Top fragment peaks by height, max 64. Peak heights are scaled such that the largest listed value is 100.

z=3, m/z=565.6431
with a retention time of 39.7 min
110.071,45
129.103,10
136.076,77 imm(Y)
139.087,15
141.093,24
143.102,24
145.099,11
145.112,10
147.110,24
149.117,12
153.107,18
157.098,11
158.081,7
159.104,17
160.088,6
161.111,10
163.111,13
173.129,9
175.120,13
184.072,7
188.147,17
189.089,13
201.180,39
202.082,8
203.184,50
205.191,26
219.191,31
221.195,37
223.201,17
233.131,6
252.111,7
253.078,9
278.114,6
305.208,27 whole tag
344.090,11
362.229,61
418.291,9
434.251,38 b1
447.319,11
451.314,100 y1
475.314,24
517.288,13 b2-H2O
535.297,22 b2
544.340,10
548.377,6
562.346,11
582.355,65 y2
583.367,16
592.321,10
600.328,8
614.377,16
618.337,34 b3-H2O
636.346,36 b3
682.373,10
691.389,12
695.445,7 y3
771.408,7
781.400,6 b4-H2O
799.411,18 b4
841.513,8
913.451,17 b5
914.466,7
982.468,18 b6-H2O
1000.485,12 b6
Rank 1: (+304.21)-ETTYNSIMK(+304.21)
Assignment confidence: 0.99
Theoretical neutral mass: 1693.9170 Da
Mass error: -5.6 ppm
Matched intensity: 38%
Observed mass: 1693.907 Da

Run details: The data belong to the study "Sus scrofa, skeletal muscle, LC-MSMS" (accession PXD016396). Biological source: Sus scrofa domesticus. Sample conditions: run type: fraction series; strain: Duroc x Landrace x Large White crossbred; material: longissimus dorsi skeletal muscle; multiplexed diets: control (1.31% lysine), lysine deficiency (0.83% lysine), lysine rescue, pooled reference; fraction: 12. Peptides were generated by digestion with trypsin. Spectra were recorded on Orbitrap Fusion using HCD fragmentation.